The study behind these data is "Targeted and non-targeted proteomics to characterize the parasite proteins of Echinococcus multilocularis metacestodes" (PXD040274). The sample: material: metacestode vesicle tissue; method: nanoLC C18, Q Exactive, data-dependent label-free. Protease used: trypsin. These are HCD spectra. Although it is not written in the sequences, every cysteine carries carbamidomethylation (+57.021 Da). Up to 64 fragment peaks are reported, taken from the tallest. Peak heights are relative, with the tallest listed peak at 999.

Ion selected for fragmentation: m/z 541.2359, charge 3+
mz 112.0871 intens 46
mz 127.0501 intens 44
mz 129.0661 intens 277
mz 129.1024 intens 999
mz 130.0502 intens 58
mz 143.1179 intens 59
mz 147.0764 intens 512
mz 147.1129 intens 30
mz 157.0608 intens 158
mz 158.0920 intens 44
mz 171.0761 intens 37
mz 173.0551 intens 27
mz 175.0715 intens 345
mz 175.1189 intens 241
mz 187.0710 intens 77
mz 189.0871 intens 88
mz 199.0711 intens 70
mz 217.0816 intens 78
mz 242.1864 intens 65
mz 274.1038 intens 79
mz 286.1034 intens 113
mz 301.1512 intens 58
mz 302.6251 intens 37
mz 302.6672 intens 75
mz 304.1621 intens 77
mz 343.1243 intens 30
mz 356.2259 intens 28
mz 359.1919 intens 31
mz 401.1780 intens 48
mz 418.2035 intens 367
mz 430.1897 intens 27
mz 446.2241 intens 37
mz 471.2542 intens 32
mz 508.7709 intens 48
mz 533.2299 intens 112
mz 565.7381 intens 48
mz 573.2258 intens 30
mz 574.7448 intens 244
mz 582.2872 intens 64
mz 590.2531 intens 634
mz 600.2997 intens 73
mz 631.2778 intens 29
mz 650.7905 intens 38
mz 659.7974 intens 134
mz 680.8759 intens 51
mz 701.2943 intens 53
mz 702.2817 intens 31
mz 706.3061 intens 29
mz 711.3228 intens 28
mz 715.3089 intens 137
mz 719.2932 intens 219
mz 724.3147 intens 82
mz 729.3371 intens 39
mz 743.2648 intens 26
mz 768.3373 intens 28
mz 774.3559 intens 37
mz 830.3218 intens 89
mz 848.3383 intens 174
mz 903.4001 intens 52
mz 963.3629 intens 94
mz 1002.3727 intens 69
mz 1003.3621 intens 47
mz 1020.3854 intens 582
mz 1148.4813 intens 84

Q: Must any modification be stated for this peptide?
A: Nope.

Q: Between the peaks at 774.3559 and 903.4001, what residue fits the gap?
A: Gap of 129.0442 observed, consistent with residue mass 129.0426 for glutamate (E).

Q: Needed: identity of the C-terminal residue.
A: The residue is arginine (R).

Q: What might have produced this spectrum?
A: SSEGLKGDEEGDNER
ID confidence: near certain, 99%

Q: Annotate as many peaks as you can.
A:
112.0871: immonium R-NH3
147.0764: a2+
157.0608: b2-H2O+
158.0920: y1-NH3+
173.0551: int. GD
175.0715: b2+
175.1189: y1+
187.0710: int. EG
189.0871: int. SE-CO
199.0711: int. SE-H2O
217.0816: int. SE
242.1864: int. LK
274.1038: int. SEG
286.1034: b3-H2O+
301.1512: int. KGD
304.1621: y2+
343.1243: b4-H2O+
356.2259: int. GLKG
401.1780: y3-NH3+
418.2035: y3+
430.1897: int. KGDE
533.2299: y4+
565.7381: y10-H2O++
573.2258: y5-NH3+
574.7448: y10++
590.2531: y5+
631.2778: y11++
650.7905: y12-H2O++
659.7974: y12++
715.3089: y13-H2O++
719.2932: y6+
724.3147: y13++
774.3559: b8+
830.3218: y7-H2O+
848.3383: y7+
903.4001: b9+
963.3629: y8+
1002.3727: y9-H2O+
1003.3621: y9-NH3+
1020.3854: y9+
1148.4813: y10+